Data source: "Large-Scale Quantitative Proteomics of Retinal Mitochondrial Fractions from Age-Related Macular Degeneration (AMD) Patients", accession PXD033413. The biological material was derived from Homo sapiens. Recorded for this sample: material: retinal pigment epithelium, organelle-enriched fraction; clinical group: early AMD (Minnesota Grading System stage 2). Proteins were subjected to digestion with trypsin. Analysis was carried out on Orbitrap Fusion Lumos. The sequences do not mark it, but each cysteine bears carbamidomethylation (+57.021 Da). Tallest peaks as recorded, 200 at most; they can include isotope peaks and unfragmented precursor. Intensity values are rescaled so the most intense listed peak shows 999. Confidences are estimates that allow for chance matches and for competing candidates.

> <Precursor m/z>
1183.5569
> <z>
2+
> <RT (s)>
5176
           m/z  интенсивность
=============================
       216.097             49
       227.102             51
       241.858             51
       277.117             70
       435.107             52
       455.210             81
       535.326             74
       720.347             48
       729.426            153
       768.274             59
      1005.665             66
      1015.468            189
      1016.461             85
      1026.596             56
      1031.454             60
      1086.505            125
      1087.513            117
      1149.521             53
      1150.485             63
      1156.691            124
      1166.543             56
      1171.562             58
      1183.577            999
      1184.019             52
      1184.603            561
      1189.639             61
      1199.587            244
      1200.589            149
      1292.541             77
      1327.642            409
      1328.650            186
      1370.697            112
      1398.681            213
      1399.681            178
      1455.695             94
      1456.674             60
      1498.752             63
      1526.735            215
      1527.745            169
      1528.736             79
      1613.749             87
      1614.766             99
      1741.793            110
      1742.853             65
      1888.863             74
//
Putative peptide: LSELDDRADALQAGASQFETSAA
Match confidence: fairly high, 90%
Other contenders: n/a
PTMs: none
Elemental formula: C98H156N28O40
Error: -1.7 ppm
Bonds covered: 8 of 22
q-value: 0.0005
Measured neutral mass: 2365.099 Da
Cleavage: one end was not made by the enzyme
Stretches of unproven order: L1-D9, Q17-A23
Peak identities:
1015.468 b9
1086.505 b10
1199.587 b11
1327.642 b12
1398.681 b13
1455.695 b14
1526.735 b15
1613.749 b16
1149.521 y12-H2O
1150.485 y12-NH3
1498.752 a15
216.097 internal SQ
277.117 internal FE
1087.513 b10 isotope
1200.589 b11 isotope
1328.650 b12 isotope
1399.681 b13 isotope
1527.745 b15 isotope
1528.736 b15 2nd isotope